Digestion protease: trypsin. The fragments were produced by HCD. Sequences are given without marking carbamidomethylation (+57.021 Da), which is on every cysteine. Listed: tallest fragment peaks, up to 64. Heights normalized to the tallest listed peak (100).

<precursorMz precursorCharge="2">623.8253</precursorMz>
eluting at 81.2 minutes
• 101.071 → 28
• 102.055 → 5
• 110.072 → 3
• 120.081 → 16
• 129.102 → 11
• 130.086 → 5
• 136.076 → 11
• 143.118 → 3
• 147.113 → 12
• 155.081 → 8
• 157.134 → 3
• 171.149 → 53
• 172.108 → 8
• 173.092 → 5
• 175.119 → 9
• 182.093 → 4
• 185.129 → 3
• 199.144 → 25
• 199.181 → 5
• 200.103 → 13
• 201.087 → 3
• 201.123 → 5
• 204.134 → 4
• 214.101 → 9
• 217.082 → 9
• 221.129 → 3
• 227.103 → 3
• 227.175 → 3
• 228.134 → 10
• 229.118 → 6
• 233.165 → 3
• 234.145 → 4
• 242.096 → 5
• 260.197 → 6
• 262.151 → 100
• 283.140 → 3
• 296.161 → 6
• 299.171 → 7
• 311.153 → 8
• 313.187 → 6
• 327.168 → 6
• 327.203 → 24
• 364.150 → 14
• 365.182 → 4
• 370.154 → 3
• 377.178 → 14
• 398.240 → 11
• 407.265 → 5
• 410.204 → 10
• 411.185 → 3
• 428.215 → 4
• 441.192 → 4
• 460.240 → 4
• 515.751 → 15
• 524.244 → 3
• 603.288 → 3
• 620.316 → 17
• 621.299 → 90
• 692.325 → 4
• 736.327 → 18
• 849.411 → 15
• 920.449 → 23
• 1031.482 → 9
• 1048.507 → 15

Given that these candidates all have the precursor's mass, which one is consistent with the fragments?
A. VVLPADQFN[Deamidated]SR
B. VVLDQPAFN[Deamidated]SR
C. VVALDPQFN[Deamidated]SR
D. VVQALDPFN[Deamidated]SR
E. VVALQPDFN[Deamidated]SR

D.

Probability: 99%
Identified fragments:
imm. Q	101.071
imm. F	120.081
int AL-CO	157.134
a2	171.149
int QA-CO	172.108
y1	175.119
int AL	185.129
b2	199.144
int QA	200.103
int LD-CO	201.123
int VQ	228.134
int LD	229.118
y2	262.151
int VQA	299.171
y5(2+)	311.153
int QAL	313.187
b3	327.203
y3	377.178
b4	398.240
int QALD	428.215
y9-H2O(2+)	515.751
y4	524.244
y5-H2O	603.288
y5	621.299
y6	736.327
y7	849.411
y8	920.449
y9-NH3	1031.482
y9	1048.507